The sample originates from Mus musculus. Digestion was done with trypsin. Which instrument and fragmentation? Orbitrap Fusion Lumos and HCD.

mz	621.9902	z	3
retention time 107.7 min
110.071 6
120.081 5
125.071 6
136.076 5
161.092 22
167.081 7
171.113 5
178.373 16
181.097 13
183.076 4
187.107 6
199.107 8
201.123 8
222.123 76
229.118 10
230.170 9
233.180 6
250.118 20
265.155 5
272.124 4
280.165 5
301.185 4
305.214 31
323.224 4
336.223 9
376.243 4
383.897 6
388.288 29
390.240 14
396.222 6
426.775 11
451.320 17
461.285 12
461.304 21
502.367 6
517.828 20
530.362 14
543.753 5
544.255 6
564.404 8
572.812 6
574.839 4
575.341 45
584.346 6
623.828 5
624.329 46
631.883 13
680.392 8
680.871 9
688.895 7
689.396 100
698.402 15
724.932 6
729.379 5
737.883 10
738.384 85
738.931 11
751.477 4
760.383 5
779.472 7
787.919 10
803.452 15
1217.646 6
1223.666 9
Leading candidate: [+304.2071]-K[+304.2071]DS[+79.9663]LDLDVEAA
Confidence: firm
Mods: a TMTpro tag on the N-terminus, a TMTpro tag on K1 and phosphorylation on S3; Explained intensity: 50%; Precursor neutral mass: 1862.949 Da; Cleavage: one end was not made by the enzyme
Peak assignments: y(2) 161.092; internal LD-CO 201.123; internal LD 229.118; y(3)-H2O 272.124; whole tag 305.214; b(2)++ 426.775; b(3)-H3PO4++ 461.285; b(4)-H3PO4++ 517.828; b(5)-H3PO4++ 575.341; b(5)++ 624.329; b(6)-H3PO4++ 631.883; b(6)++ 680.871; b(7)-H3PO4++ 689.396; b(7)-H2O++ 729.379; b(7)++ 738.384; b(8)-H3PO4++ 738.931; b(8)++ 787.919; b(9)-H3PO4++ 803.452